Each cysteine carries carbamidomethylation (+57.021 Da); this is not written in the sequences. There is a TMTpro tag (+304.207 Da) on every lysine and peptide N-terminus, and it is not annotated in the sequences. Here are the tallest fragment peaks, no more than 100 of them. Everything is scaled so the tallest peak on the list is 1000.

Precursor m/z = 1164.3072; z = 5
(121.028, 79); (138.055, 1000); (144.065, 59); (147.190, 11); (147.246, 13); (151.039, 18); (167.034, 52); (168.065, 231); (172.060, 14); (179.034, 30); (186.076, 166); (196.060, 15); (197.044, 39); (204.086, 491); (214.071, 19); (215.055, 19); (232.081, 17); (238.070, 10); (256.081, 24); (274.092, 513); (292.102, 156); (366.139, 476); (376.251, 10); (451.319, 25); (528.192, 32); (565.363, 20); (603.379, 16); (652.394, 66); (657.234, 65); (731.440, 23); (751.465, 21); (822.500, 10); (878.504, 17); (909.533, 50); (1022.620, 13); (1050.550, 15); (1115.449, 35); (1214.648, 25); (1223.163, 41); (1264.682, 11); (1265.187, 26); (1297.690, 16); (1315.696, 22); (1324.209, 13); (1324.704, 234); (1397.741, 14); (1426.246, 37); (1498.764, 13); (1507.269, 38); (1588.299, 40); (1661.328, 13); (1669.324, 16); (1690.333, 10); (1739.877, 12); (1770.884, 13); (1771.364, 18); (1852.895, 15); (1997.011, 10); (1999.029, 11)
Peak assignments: 451.32 is y1 +K; 565.36 is y2 +N; 652.39 is y3 +S; 751.47 is y4 +V; 822.50 is y5 +A; 909.53 is y6 +S; 1022.62 is y7 +I; 376.25 is b1 +A; 603.38 is b3 +NI; 731.44 is b4 +Q; 878.50 is b5 +F; 1050.55 is b7 +GD; 138.06 is HexNAc fragment; 144.07 is HexNAc fragment; 168.07 is HexNAc-2H2O; 186.08 is HexNAc-H2O; 204.09 is HexNAc; 274.09 is NeuAc-H2O; 292.10 is NeuAc; 366.14 is HexHexNAc; 528.19 is Hex2HexNAc; 657.23 is HexHexNAcNeuAc; 1223.16 is Y0^2; 1324.70 is Y1^2; 1397.74 is Y1+Fuc^2; 1426.25 is Y2^2; 1507.27 is Y3^2; 1588.30 is Y4^2; 1669.32 is Y5^2
Candidate sequences:
1. ANIQFGDN[Glycan:HexNAc6Hex7Fuc1NeuAc3]GTTISAVSNK 90%
Elemental formula: C222[13C]14H384N34[15N]4O128
Matched intensity: 86%
Cleavages seen: 12 of 17
Source protein: Lysosome membrane protein 2 (SCARB2, Q14108)
Order taken from the database: N2-I3, G6-D7, N8-T11

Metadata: Sample from Homo sapiens. Conditions of this sample: run type: fraction series; extract: Fe-NTA phosphopeptide enrichment; fraction: 13. The digestion used trypsin. The peptide ions were fragmented by HCD; the mass spectrometer was Orbitrap Ascend.